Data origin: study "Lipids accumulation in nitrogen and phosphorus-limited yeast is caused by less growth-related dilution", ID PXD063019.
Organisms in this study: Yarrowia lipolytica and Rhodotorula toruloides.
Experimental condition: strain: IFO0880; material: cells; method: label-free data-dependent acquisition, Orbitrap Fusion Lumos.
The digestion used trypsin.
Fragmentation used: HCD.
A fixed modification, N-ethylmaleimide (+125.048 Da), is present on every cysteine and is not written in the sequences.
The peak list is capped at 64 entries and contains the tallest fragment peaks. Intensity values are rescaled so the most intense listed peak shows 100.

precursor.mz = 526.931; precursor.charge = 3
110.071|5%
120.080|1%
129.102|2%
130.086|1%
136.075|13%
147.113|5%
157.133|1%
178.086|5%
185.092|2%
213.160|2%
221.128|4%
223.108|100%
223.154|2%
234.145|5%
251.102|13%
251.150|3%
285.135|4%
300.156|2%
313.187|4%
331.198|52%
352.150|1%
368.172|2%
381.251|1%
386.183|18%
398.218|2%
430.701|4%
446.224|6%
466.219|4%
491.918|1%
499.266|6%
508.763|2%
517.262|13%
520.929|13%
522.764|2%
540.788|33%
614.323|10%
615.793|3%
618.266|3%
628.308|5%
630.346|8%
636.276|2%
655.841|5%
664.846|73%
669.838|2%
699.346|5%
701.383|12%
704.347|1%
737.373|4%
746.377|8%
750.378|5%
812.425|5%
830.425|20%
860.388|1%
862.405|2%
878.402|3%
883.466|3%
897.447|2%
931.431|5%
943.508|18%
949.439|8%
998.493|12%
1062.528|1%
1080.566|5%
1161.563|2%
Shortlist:
* SYTFHIEALADPSK: confident
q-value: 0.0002
Peaks accounted for:
ion	m/z
a2	223.108
y12(2+)	664.846
y3	331.198
y10(2+)	540.788
y8	830.425
y9	943.508
internal-TFH	386.183
y5	517.262
precursor-18(3+)	520.929
b2	251.102
imm. Y	136.075
y7	701.383
y11(2+)	614.323
y13(2+)	746.377
b8	949.439
y6	630.346
internal-TFHI	499.266
y4	446.224
imm. H	110.071
b8-18	931.431
y10	1080.566
y2	234.145
y12-18(2+)	655.841
y1	147.113
b8-18(2+)	466.219
y13-18(2+)	737.373
internal-FH	285.135
b7-18(2+)	430.701
y3-18	313.187
b11-18(2+)	615.793
b5-18	618.266
internal-HI	251.150
b7	878.402
internal-TFH-18	368.172
y1-18	129.102
b9-18(2+)	522.764
b5	636.276
internal-PS	185.092
internal-LAD	300.156
internal-HI-28	223.154
internal-FHI	398.218
imm. F	120.080
b3	352.150
b9	1062.528
y1-17	130.086
b7-18	860.388